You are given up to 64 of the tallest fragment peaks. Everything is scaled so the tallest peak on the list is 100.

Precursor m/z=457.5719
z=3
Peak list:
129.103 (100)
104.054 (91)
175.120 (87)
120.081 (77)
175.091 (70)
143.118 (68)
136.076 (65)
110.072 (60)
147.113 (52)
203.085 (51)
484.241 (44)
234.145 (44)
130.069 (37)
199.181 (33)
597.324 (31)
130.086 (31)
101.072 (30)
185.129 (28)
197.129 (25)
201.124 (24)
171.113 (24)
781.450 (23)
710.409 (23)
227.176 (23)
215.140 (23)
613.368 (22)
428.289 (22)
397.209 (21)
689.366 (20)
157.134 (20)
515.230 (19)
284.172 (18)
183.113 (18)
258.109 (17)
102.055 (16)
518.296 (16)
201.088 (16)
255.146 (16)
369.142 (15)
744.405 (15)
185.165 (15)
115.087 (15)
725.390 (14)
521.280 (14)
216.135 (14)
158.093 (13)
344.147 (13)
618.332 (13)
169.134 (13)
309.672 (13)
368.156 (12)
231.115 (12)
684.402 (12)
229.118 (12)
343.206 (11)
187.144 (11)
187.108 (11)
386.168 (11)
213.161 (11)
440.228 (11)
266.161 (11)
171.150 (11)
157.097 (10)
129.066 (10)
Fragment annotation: a1 = 101.07; Imm-E = 102.06; Imm-H = 110.07; Imm-F = 120.08; y1-H2O = 129.10; y1-NH3 = 130.09; y1 = 147.11; b2 = 258.11; y2-H2O = 266.16; y2 = 284.17; b3-H2O = 368.16; b3-NH3 = 369.14; b3 = 386.17; b4-H2O = 515.23; y6 = 725.39
Match: QEQFIAQLEHK, almost certain
Mods: none | Molecular formula: C61H95N17O19 | Monoisotopic mass: 1369.6990 Da | Cleavages seen: 5 of 10 | Protein's organism: Neurospora crassa

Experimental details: The sample comes from Neurospora crassa. Experimental condition: strain: FGSC 2489; genotype: wild type; medium: Vogel's salts, pre-grown on 2% sucrose; treatment: D-xylose; dose: 2 mM; time: 2 minute. Proteins were subjected to digestion with trypsin. The instrument was Q Exactive.